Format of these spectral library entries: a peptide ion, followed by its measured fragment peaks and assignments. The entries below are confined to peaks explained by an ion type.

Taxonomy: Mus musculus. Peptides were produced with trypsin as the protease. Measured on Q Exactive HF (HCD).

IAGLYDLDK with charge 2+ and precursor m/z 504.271
129.102	56	y1-H2O
130.086	25	y1-NH3
136.075	100	imm Y
147.112	35	y1
157.133	23	a2
185.128	15	b2
214.154	6	a3
242.149	13	b3
262.139	16	y2
375.223	13	y3
449.204	6	GLYD internal
490.247	9	y4
823.416	14	y7
894.452	10	y8
How sure: very strong

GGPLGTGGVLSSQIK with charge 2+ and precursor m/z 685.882
129.102	48	y1-H2O
130.086	19	y1-NH3
147.112	41	y1
212.102	100	b3
214.118	84	GGV internal
216.099	7	GTG internal
260.196	19	y2
268.164	10	GPL internal
297.191	40	a4
325.185	10	b4
327.202	77	GGVL internal
369.212	13	PLGT internal
465.243	15	b6-H2O
475.289	19	y4
562.318	25	y5
675.405	20	y6
831.482	20	y8
888.513	43	y9
989.555	32	y10
1028.569	26	y11-H2O
1029.558	11	y11-NH3
1046.581	74	y11
1159.654	6	y12
How sure: very strong